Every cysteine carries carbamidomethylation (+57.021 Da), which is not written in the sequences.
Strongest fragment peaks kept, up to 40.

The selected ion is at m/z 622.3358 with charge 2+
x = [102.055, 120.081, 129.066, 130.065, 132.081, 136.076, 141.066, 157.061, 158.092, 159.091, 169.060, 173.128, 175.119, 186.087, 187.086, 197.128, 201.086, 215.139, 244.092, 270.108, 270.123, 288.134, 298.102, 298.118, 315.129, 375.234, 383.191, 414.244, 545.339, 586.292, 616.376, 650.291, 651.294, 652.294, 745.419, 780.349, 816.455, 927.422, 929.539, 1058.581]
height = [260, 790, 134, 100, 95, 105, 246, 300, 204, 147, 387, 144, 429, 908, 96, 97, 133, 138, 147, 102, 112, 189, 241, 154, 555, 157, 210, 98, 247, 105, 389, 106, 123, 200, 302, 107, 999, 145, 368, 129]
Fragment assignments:
102.055  immonium E
129.066  AG internal
158.092  a2
169.060  b2-NH3
175.119  y1
186.087  b2
201.086  AE internal
244.092  NE internal
298.102  b3-NH3
315.129  b3
375.234  y3
545.339  y5
616.376  y6
745.419  y7
816.455  y8
929.539  y9
1058.581  y10
Interpretation: ANEIAEAGISLR
Reliability: 0.99
Competing matches: none
Modifications: none
Chemical formula: C52H90N16O19
Intensity explained: 61%
Bond coverage: 8 of 11
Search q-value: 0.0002
Protein: Bm8873, isoform c (Bm8873, A0A4E9FG11)
Location: 883-894
Organism: Brugia malayi
Measured neutral mass: 1242.657 Da

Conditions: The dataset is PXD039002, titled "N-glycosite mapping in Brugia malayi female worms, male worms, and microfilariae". Organism: Brugia malayi. Recorded for this sample: material: whole worms; time: adult male; treatment: PNGase F deglycosylation in 18O water; extract: total tryptic peptides (no enrichment). Proteins were digested with trypsin. MS instrument: Q Exactive.